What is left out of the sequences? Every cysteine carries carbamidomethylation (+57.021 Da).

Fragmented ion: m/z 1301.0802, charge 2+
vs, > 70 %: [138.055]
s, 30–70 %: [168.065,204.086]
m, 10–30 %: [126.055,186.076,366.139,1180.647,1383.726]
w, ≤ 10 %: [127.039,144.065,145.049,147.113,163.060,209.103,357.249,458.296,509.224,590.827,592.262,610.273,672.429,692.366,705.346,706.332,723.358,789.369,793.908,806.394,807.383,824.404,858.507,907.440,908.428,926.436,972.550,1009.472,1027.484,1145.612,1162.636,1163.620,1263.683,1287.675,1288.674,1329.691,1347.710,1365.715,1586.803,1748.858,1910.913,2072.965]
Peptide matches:
- HAN(HexNAc3Hex5)WTLTPLK isolated at M+1, probability 0.90
Modifications: an N-glycan of composition HexNAc3Hex5 on N3 | Calculated mass: 2599.1423 Da | Backbone bonds with an ion: 7 of 9 | Precursor neutral mass: 2600.146 Da (M+1 peak)
Fragment matches: HexNAc fragment = 138.055, HexNAc fragment = 144.065, y1 = 147.113, HexNAc-2H2O = 168.065, HexNAc-H2O = 186.076, HexNAc = 204.086, b2 = 209.103, y3 = 357.249, HexHexNAc = 366.139, y4 = 458.296, b4 = 509.224, Y0²⁺ = 590.827, b5-H2O = 592.262, b5 = 610.273, y6 = 672.429, Y1²⁺ = 692.366, b6-H2O = 705.346, b6-NH3 = 706.332, b6 = 723.358, Y2²⁺ = 793.908, b7-H2O = 806.394, b7-NH3 = 807.383, b7 = 824.404, y7 = 858.507, y8 = 972.550, Y0 = 1180.647, Y1 = 1383.726, Y2 = 1586.803, Y3 = 1748.858, Y4 = 1910.913, Y5 = 2072.965

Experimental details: Proteolysis was carried out with trypsin. MS/MS acquired on Q Exactive.